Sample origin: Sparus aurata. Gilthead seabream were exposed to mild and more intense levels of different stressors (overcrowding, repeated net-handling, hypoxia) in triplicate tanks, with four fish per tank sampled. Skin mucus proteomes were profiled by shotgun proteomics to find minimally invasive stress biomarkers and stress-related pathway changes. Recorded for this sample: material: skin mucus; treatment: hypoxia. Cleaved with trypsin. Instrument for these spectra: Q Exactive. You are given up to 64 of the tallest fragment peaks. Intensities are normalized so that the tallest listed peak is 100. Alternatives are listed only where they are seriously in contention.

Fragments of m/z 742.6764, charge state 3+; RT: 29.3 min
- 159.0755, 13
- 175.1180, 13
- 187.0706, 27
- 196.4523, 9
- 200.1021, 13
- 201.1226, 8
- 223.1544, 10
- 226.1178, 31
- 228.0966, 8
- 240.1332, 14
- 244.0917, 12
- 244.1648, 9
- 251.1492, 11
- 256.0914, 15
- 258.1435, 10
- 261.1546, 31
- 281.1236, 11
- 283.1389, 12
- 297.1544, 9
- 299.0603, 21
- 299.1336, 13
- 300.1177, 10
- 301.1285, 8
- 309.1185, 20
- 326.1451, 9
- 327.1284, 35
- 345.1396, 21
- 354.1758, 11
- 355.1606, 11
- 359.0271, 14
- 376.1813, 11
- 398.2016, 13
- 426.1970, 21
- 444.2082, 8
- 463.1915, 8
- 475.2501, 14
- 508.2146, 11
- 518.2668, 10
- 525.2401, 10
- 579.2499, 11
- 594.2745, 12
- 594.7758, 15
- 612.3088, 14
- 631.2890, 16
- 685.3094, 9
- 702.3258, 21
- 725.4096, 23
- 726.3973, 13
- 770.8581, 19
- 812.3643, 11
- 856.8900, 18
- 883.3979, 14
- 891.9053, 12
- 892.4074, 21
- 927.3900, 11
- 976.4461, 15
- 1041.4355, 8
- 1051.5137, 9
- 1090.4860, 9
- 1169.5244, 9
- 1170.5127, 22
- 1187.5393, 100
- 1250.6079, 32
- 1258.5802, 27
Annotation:
ion	m/z
y10	1187.5393
b4-H2O	327.1284
y2	261.1546
internal PQ	226.1178
b2	187.0706
y11	1258.5802
y10-NH3	1170.5127
b5-H2O	426.1970
y17^2+ M+1	892.4074
b4	345.1396
y14^2+	770.8581
y10^2+ M+1	594.7758
y8	976.4461
y5	612.3088
y4	475.2501
y17-NH3^2+	883.3979
internal GTV-H2O	240.1332
a2	159.0755
internal PNS	299.1336
internal QA	200.1021
y10^2+	594.2745
internal GPQ	283.1389
b3	244.0917
y17^2+	891.9053
y3	376.1813
internal GPQA	354.1758
internal PNS-H2O	281.1236
internal GTV	258.1435
y9	1090.4860
y10-H2O	1169.5244
internal PQA	297.1544
internal GNGP	326.1451
y12-NH3^2+	685.3094
internal TV	201.1226
b5	444.2082
Matches:
* ADGTVAGNGPQAPNSYNHVDNK (prob. 99%)
Mods: none; Calculated monoisotopic mass: 2225.0097 Da; Precursor mass error: -1.1 ppm; Bonds covered: 13 of 21; Protein: SEC24 homolog A, COPII coat complex component (SEC24A, A0A671Y534); Residues: 281-302; Order not shown by the fragments: A1-D2, A6-N8, G9-Q11, S15-N17, N21-K22